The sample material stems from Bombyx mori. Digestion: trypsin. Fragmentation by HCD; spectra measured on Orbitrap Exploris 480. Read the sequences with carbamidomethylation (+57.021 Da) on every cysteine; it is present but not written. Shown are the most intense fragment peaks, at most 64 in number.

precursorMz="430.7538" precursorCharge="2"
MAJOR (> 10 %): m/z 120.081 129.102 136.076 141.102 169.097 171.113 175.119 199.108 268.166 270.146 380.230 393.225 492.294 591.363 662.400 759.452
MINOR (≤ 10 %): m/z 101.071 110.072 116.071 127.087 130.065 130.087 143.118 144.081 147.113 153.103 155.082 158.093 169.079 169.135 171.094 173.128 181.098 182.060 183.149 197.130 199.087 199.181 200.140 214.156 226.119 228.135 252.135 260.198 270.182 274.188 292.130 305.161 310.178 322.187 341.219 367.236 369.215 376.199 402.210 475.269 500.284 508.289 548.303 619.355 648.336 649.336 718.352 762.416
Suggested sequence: TPAVVAFR
Confidence in the match: 0.99
Elemental formula: C40H65N11O10
Monoisotopic mass: 859.4916 Da
Intensity explained: 76%
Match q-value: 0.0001
Protein: Hypoxia up-regulated protein 1 (101746297, A0A1L6UW57)
Residues: 62-69
Observed mass: 859.493 Da
Stretches of unproven order: none
Peak identities: {"175.119": "y1", "322.187": "y2", "393.225": "y3", "492.294": "y4", "591.363": "y5", "662.400": "y6", "759.452": "y7", "380.230": "y7^2", "199.108": "b2", "270.146": "b3", "369.215": "b4", "158.093": "y1-17", "305.161": "y2-17", "376.199": "y3-17", "475.269": "y4-17", "181.098": "b2-18", "252.135": "b3-18", "171.113": "a2", "341.219": "a4", "141.102": "internal-PA-28", "169.097": "internal-PA", "268.166": "internal-PAV", "270.182": "internal-AVV", "367.236": "internal-PAVV", "120.081": "F immonium"}